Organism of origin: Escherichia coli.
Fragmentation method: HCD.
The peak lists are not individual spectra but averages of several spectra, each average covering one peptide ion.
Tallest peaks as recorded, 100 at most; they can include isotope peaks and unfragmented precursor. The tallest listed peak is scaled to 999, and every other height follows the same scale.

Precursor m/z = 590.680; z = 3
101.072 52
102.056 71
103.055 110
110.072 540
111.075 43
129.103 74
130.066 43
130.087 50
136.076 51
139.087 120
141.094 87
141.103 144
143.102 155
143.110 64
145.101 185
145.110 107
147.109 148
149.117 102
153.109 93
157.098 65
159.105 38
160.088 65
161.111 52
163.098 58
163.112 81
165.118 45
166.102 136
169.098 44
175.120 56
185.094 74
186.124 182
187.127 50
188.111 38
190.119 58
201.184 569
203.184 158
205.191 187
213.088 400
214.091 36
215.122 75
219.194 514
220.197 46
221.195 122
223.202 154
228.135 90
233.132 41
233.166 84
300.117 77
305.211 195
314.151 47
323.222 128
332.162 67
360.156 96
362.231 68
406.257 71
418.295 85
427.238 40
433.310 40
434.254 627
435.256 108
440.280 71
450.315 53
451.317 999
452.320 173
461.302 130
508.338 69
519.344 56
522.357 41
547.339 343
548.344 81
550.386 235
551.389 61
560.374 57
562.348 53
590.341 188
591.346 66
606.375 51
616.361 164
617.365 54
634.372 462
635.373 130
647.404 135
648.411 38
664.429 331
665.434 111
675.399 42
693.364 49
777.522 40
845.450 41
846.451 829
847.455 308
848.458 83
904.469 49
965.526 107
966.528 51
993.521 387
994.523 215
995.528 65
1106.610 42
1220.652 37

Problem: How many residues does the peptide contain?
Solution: It has 10 residues.

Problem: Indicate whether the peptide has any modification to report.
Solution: Yes: an iTRAQ 8-plex tag on the N-terminus and an iTRAQ 8-plex tag on K10.

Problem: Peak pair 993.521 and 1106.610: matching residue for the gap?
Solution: The observed gap, 113.089, agrees with the residue mass of leucine or isoleucine (L/I), 113.084.

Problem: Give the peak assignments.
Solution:
  451.32 y1 +K[+304.2054]
  550.39 y2 +V
  664.43 y3 +N
  434.25 b1 +[+304.2054]-E
  547.34 b2 +I
  634.37 b3 +S
  846.45 b5 +PD
  993.52 b6 +F
  1106.61 b7 +I
  1220.65 b8 +N
  433.31 y1-H2O
  647.40 y3-NH3
  616.36 b3-H2O
  406.26 a1
  519.34 a2
  606.38 a3
  965.53 a6
  300.12 SPD internal
  360.16 PDF internal
  102.06 imm E
  305.21 intact tag
  435.26 b1 M+1
  452.32 y1 M+1
  548.34 b2 M+1
  551.39 y2 M+1
  617.37 b3-H2O M+1
  635.37 b3 M+1
  648.41 y3-NH3 M+1
  665.43 y3 M+1
  847.46 b5 M+1
  848.46 b5 M+2
  966.53 a6 M+1
  994.52 b6 M+1
  995.53 b6 M+2

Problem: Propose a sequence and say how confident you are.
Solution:
#1 [+304.2054]-EISPDFINVK[+304.2054] [high, 99%]

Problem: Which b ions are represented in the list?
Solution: b1, b2, b3, b5, b6, b7 and b8.

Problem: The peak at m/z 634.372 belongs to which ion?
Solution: Assignment for m/z 634.372: b3, i.e. the first 3 residues (EIS), charge 1+.

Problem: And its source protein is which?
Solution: Protein YdhQ (ydhQ, P77552), residues 370 to 379.

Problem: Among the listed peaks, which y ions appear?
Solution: y1, y2 and y3.